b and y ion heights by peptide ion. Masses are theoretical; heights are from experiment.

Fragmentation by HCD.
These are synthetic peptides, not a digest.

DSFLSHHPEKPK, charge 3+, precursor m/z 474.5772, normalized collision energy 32
536.799 -- 100 "y9(2+)", 598.356 -- 96 "y5", 480.257 -- 75 "y8(2+)", 244.166 -- 66 "y2"
610.333 -- 64 "y10(2+)", 735.415 -- 38 "y6", 203.066 -- 31 "b2", 436.741 -- 26 "y7(2+)"
299.682 -- 22 "y5(2+)", 368.211 -- 17 "y6(2+)", 372.261 -- 16 "y3", 959.506 -- 10 "y8"
147.113 -- 9 "y1", 653.849 -- 9 "y11(2+)", 350.135 -- 7 "b3", 501.303 -- 7 "y4"
872.474 -- 4 "y7", 687.310 -- 3 "b6", 824.369 -- 3 "b7"

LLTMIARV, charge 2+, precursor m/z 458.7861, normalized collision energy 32
690.397 -- 100 "y6", 458.309 -- 35 "y4", 589.349 -- 23 "y5", 227.175 -- 16 "b2"
803.481 -- 12 "y7", 345.224 -- 9 "y3", 459.264 -- 5 "b4", 328.223 -- 4 "b3"
118.086 -- 2 "y1", 400.247 -- 2 "b7(2+)", 274.187 -- 1 "y2"

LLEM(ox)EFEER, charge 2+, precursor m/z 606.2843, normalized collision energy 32
985.393 -- 100 "y7", 227.175 -- 71 "b2", 709.315 -- 71 "y5", 856.351 -- 62 "y6"
580.273 -- 59 "y4", 304.162 -- 47 "y2", 433.204 -- 40 "y3", 175.119 -- 25 "y1"
1098.477 -- 20 "y8", 356.218 -- 14 "b3", 428.679 -- 14 "y6(2+)", 549.742 -- 14 "y8(2+)"
493.200 -- 8 "y7(2+)", 503.253 -- 3 "b4", 632.296 -- 2 "b5"

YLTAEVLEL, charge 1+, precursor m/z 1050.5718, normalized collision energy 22
677.350 -- 100 "b6", 919.477 -- 95 "b8", 790.435 -- 79 "b7", 578.282 -- 33 "b5"
673.377 -- 7 "y6", 774.424 -- 6 "y7", 378.202 -- 5 "b3", 602.340 -- 5 "y5"
449.239 -- 4 "b4", 473.297 -- 4 "y4", 374.229 -- 2 "y3", 277.155 -- 1 "b2"